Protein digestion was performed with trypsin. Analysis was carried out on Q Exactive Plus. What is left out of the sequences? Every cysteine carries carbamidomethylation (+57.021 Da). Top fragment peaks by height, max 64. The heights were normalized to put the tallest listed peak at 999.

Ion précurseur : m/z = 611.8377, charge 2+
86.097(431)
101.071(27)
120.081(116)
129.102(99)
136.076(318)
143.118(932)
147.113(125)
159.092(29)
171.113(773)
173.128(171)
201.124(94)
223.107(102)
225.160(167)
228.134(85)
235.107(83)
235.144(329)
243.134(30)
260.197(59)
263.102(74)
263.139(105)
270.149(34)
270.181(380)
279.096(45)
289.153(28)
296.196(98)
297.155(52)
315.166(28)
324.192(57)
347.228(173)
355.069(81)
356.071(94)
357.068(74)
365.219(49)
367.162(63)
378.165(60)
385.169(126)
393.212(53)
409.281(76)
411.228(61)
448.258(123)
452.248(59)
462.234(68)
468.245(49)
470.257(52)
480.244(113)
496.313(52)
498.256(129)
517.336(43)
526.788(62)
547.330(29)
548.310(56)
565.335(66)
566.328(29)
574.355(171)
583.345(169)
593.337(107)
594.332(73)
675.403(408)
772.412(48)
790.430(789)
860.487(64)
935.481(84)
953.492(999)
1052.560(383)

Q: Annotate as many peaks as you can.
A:
147.113	y1 +K
260.197	y2 +L
347.228	y3 +S
517.336	y5 +GL
574.355	y6 +G
675.403	y7 +T
790.430	y8 +D
953.492	y9 +Y
1052.560	y10 +V
526.788	y10^2
171.113	b2 +GI
270.181	b3 +V
129.102	y1-H2O
772.412	y8-H2O
935.481	y9-H2O
468.245	y9-H2O^2
143.118	a2
173.128	int. LS-CO
201.124	int. LS
228.134	int. GGL
235.144	int. VY-CO
263.139	int. VY
279.096	int. YD
315.166	int. GGLS
378.165	int. VYD
86.097	imm. L/I
136.076	imm. Y

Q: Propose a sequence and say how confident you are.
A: GIVYDTGGLSLK
Confidence: secure

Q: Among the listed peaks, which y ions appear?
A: y1, y2, y3, y5, y6, y7, y8, y9 and y10.